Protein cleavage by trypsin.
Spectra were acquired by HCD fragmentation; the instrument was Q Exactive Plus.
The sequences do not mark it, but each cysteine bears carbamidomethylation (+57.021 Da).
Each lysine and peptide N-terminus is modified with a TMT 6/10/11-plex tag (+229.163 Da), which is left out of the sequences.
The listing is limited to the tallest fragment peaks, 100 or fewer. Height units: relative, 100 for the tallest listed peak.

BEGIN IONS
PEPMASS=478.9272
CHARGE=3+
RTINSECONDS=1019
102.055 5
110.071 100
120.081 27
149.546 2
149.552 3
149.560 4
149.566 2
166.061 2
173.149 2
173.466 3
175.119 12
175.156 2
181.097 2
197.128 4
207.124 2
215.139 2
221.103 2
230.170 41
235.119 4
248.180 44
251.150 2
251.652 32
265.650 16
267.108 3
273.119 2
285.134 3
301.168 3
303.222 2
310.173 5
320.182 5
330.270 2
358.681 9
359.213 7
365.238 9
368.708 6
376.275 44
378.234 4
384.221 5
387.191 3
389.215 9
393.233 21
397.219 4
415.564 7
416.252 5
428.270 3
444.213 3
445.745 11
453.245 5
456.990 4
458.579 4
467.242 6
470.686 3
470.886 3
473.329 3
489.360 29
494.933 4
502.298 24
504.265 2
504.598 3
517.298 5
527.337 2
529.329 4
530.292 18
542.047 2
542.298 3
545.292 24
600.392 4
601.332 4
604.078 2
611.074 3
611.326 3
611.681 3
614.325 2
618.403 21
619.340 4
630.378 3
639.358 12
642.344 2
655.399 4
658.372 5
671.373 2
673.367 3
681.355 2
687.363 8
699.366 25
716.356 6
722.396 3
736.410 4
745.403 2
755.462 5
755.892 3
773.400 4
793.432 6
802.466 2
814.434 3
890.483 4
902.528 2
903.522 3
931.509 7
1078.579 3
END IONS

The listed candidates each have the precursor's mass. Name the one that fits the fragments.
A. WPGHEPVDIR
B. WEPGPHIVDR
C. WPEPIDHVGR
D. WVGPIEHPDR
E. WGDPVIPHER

Answer: B

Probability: 99%
Peak identities: 102.055 is imm E, 110.071 is imm H, 175.119 is y1, 230.170 is cleaved tag, 251.652 is y4²⁺, 273.119 is y2-NH3, 320.182 is y5²⁺, 368.708 is y6²⁺, 389.215 is y3, 397.219 is y7²⁺, 416.252 is b1, 445.745 is y8²⁺, 467.242 is b6²⁺, 502.298 is y4, 517.298 is a2, 545.292 is b2, 639.358 is y5, 642.344 is b3, 671.373 is a4, 681.355 is b4-H2O, 699.366 is b4, 736.410 is y6, 793.432 is y7, 890.483 is y8